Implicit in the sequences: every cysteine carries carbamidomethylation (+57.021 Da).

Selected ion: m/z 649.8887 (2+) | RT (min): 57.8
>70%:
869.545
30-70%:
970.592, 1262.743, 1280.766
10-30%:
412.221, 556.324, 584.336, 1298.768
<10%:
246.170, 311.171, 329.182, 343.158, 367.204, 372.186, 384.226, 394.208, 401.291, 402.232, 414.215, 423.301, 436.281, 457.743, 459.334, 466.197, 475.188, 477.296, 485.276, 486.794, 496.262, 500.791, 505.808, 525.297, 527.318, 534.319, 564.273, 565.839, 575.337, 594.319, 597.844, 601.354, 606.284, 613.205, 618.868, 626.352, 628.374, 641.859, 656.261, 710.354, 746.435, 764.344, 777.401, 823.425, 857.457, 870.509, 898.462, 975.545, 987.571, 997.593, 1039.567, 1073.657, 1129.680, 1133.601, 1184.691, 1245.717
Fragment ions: y8+ 869.545, y9+ 970.592, b4+ 329.182, y9-NH3++ 477.296, y10-H2O++ 527.318, y11-NH3++ 556.324, y12-H2O++ 584.336, b4-H2O+ 311.171, b5-H2O+ 412.221, b8-H2O+ 710.354, b9-H2O+ 823.425, precursor+ 1298.768
Matches:
1. LGGTTPNSILVVK 0.60

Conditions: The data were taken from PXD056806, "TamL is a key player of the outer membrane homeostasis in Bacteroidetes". This one is from Flavobacterium johnsoniae. Sample details: medium: CYE medium. Protease: trypsin. For these measurements the instrument was timsTOF Pro.